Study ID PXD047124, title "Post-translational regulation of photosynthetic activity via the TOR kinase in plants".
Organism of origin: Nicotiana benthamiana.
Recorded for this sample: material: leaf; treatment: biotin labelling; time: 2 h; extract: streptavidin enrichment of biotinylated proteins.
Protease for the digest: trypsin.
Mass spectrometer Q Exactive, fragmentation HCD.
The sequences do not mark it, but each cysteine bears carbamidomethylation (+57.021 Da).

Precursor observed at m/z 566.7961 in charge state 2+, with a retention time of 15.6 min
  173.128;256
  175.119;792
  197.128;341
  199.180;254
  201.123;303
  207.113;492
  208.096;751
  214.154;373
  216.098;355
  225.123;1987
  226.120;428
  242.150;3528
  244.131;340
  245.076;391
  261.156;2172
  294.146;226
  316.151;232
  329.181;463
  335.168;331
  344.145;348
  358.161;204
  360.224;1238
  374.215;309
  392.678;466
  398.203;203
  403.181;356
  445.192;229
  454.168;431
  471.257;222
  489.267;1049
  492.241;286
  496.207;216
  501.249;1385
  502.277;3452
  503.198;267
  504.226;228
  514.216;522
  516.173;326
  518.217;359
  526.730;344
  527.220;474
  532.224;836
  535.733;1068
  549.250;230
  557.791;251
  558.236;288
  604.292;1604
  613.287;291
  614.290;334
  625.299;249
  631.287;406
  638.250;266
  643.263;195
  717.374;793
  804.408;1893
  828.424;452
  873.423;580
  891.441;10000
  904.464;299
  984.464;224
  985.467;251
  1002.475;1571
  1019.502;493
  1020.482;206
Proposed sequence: LQSSLDEVNK, 99%
Monoisotopic mass: 1131.5772 Da
Error: +0.4 ppm
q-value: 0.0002
Precursor neutral mass: 1131.578 Da
Ion assignments:
  173.128;256 "int(SL-CO)"
  175.119;792 "?"
  197.128;341 "?"
  199.180;254 "?"
  201.123;303 "int(SL)"
  207.113;492 "?"
  208.096;751 "?"
  214.154;373 "a2+"
  216.098;355 "int(QS)"
  225.123;1987 "b2-NH3+"
  226.120;428 "?"
  242.150;3528 "b2+"
  244.131;340 "y2-NH3+"
  245.076;391 "int(DE)"
  261.156;2172 "y2+"
  294.146;226 "?"
  316.151;232 "int(SLD)"
  329.181;463 "b3+"
  335.168;331 "?"
  344.145;348 "int(DEV)"
  358.161;204 "int(LDE)"
  360.224;1238 "y3+"
  374.215;309 "?"
  392.678;466 "?"
  398.203;203 "b4-H2O+"
  403.181;356 "int(SSLD)"
  445.192;229 "int(SLDE)"
  454.168;431 "?"
  471.257;222 "y4-H2O+"
  489.267;1049 "y4+"
  492.241;286 "?"
  496.207;216 "?"
  501.249;1385 "y9-H2O++"
  502.277;3452 "?"
  503.198;267 "?"
  504.226;228 "?"
  514.216;522 "?"
  516.173;326 "?"
  518.217;359 "?"
  526.730;344 "?"
  527.220;474 "?"
  532.224;836 "?"
  535.733;1068 "?"
  549.250;230 "?"
  557.791;251 "p-H2O++"
  558.236;288 "?"
  604.292;1604 "y5+"
  613.287;291 "?"
  614.290;334 "?"
  625.299;249 "?"
  631.287;406 "?"
  638.250;266 "?"
  643.263;195 "?"
  717.374;793 "y6+"
  804.408;1893 "y7+"
  828.424;452 "?"
  873.423;580 "y8-H2O+"
  891.441;10000 "y8+"
  904.464;299 "?"
  984.464;224 "?"
  985.467;251 "?"
  1002.475;1571 "y9-NH3+"
  1019.502;493 "y9+"
  1020.482;206 "?"